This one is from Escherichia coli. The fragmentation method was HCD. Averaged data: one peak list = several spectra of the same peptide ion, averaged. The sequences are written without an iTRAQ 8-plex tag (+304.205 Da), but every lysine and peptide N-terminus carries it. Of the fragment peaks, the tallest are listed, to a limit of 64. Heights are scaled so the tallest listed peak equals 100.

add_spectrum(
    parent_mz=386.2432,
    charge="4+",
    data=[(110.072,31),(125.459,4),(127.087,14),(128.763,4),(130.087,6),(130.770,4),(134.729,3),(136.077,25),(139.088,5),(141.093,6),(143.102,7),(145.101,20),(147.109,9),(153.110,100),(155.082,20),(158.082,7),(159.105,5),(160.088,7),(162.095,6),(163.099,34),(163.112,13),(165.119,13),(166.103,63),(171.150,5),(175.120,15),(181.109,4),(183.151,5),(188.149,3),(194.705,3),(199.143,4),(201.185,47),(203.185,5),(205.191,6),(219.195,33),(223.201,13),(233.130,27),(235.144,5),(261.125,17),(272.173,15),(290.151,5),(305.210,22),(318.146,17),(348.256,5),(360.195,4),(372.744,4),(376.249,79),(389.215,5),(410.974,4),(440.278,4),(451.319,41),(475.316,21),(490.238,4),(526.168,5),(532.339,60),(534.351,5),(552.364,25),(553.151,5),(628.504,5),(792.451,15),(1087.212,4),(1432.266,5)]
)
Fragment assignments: [(136.08, "Imm-Y"), (305.21, "intact tag"), (318.15, "internal GPY"), (348.26, "a1"), (360.20, "internal PYV"), (376.25, "b1"), (451.32, "y1"), (475.32, "b2"), (532.34, "b3"), (534.35, "y2-18"), (552.36, "y2"), (792.45, "b5")]
Assignment: AVGPYVVTK
Reliability: almost certain, 99%
Chemical formula: C58[13C]14H120N16[15N]2O18; Monoisotopic mass: 1540.9438 Da; Share of listed intensity explained: 33%; Backbone bonds with an ion: 6 of 8; From protein: 3-oxoacyl-[acyl-carrier-protein] synthase 1 (fabB, P0A953); Position in protein: 128-136; Protein's organism: Escherichia coli; Residues the ladder does not order: P4-Y5